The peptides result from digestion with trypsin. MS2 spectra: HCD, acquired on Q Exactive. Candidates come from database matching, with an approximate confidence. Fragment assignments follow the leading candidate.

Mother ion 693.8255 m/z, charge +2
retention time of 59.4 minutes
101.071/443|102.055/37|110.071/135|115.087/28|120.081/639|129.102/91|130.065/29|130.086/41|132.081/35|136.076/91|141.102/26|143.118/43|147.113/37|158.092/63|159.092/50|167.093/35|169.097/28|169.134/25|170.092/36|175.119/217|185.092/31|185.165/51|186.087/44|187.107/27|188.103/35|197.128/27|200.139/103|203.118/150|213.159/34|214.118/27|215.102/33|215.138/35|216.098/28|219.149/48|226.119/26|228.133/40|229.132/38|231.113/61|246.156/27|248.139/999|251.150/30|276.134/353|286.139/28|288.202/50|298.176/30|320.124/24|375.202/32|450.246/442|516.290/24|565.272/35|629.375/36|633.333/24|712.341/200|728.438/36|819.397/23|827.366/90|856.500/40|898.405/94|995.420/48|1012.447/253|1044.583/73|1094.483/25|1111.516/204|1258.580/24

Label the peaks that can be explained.
101.071	a1
120.081	Imm-F
158.092	y1-NH3
175.119	y1
186.087	int NA
214.118	int VN
229.132	y2-NH3
246.156	y2
248.139	a2
276.134	b2
320.124	int FDG
375.202	b3
450.246	y4
565.272	y5
712.341	y6
827.366	y7
898.405	y8
995.420	y9-NH3
1012.447	y9
1094.483	y10-NH3
1111.516	y10
1258.580	y11

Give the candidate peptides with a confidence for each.
(cam)-AFVNADFDGFAR
Confidence: 0.85

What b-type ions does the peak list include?
b2 and b3.

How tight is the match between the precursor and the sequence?
The deviation from the calculated m/z of 693.8255 is 0.0 ppm.